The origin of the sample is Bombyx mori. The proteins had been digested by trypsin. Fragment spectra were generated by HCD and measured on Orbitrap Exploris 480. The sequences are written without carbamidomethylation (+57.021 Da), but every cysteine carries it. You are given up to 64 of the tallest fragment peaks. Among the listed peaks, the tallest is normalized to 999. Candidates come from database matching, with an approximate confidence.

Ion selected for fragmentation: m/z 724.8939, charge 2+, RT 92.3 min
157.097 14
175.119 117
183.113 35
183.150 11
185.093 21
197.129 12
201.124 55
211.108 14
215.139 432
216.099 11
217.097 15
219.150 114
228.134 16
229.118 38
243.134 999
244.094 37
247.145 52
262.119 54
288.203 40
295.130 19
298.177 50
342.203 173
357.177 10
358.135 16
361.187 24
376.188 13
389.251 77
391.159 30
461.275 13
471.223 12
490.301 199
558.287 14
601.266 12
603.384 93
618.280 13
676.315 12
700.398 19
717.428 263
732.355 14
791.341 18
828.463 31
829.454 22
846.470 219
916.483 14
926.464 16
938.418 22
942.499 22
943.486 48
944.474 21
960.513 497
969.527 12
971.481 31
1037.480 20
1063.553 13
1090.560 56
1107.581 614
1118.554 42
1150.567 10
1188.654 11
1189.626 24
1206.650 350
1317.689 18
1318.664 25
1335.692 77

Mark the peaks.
[(175.119, "y(1) +R"), (288.203, "y(2) +L"), (389.251, "y(3) +T"), (490.301, "y(4) +T"), (603.384, "y(5) +I"), (717.428, "y(6) +N"), (846.470, "y(7) +E"), (960.513, "y(8) +N"), (1107.581, "y(9) +F"), (1206.650, "y(10) +V"), (1335.692, "y(11) +E"), (243.134, "b(2) +IE"), (342.203, "b(3) +V"), (732.355, "b(6) +FNE"), (700.398, "y(6)-17"), (828.463, "y(7)-18"), (942.499, "y(8)-18"), (943.486, "y(8)-17"), (1090.560, "y(9)-17"), (1189.626, "y(10)-17"), (1317.689, "y(11)-18"), (1318.664, "y(11)-17"), (215.139, "a(2)"), (201.124, "internal EV-28"), (211.108, "internal EV-18"), (216.099, "internal NE-28"), (219.150, "internal VF-28"), (228.134, "internal NI"), (229.118, "internal EV"), (244.094, "internal NE"), (247.145, "internal VF"), (262.119, "internal FN"), (357.177, "internal ENI"), (358.135, "internal NEN"), (361.187, "internal VFN"), (376.188, "internal EVF"), (391.159, "internal FNE"), (471.223, "internal NENI")]

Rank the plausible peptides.
IEVFNENITTLR
Confidence in the match: 0.99

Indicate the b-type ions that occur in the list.
b2, b3 and b6.

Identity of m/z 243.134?
Ion b(2) is the peak at m/z 243.134: the first 2 residues (IE), charge 1+.

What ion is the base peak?
The signal at m/z 243.134 corresponds to b(2), namely the first 2 residues (IE), charge 1+.

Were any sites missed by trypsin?
No missed cleavages.